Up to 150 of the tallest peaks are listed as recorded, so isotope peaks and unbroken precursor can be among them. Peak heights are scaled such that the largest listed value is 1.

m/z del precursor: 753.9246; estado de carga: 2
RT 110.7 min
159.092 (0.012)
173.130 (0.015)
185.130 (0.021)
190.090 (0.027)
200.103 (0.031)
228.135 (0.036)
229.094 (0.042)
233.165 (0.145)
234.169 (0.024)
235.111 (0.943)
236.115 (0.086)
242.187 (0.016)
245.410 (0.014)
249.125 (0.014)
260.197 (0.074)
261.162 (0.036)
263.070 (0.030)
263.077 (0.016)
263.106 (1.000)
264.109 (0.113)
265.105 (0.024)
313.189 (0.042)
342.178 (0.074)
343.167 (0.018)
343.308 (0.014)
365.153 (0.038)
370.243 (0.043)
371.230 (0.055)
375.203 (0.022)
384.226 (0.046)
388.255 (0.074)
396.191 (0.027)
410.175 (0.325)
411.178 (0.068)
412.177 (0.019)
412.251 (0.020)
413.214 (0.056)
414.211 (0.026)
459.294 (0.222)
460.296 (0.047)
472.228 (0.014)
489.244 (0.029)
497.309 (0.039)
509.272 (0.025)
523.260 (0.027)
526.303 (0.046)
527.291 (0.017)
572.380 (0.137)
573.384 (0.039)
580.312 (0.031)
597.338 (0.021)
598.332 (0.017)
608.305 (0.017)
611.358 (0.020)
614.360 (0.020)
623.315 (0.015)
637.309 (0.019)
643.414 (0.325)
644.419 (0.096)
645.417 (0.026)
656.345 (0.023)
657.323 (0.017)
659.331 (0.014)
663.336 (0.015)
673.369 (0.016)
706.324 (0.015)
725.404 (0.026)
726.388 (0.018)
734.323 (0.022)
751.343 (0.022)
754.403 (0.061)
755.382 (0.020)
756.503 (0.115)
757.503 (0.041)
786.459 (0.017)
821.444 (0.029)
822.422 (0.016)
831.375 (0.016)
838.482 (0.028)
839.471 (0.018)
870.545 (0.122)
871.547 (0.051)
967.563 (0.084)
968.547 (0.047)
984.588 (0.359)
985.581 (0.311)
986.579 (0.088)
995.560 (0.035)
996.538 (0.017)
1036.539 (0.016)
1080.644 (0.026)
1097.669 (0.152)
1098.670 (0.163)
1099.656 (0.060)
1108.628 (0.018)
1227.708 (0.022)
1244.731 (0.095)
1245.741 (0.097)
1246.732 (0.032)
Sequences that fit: {"M(diox)VFINNIALAQIK": "probable, 85%"}
Modifications: dioxidation on M1
Precursor error: +4.7 ppm
Backbone bonds with an ion: 10 of 12
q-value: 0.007
Protein: Leucine-rich PPR motif-containing protein, mitochondrial (LRPPRC, P42704)
Position in protein: 1177-1189
Order not shown by the fragments: M1-V2, I12-K13
Assignments:
mz,ion
260.197,y2
388.255,y3
459.294,y4
572.380,y5
643.414,y6
756.503,y7
870.545,y8
984.588,y9
1097.669,y10
1244.731,y11
263.106,b2
410.175,b3
523.260,b4
637.309,b5
751.343,b6
242.187,y2-H2O
371.230,y3-NH3
370.243,y7-NH3^2
967.563,y9-NH3
1080.644,y10-NH3
1227.708,y11-NH3
614.360,y11-NH3^2
734.323,b6-NH3
235.111,a2
185.130,internal-IA
200.103,internal-AQ
228.135,internal-IN
229.094,internal-NN
233.165,internal-FI-CO
261.162,internal-FI
313.189,internal-LAQ
342.178,internal-INN
375.203,internal-FIN
384.226,internal-ALAQ
413.214,internal-NNIA
489.244,internal-FINN
234.169,internal-FI-CO+i
236.115,a2+i
264.109,b2+i
411.178,b3+i
460.296,y4+i
573.384,y5+i
644.419,y6+i
645.417,y6+2i
757.503,y7+i
871.547,y8+i
1098.670,y10+i
1245.741,y11+i

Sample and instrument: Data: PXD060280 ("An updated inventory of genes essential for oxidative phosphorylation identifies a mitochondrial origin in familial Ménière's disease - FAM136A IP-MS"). Material from Homo sapiens was analysed. The sample was digested using trypsin. Acquired on Orbitrap Exploris 480 with HCD.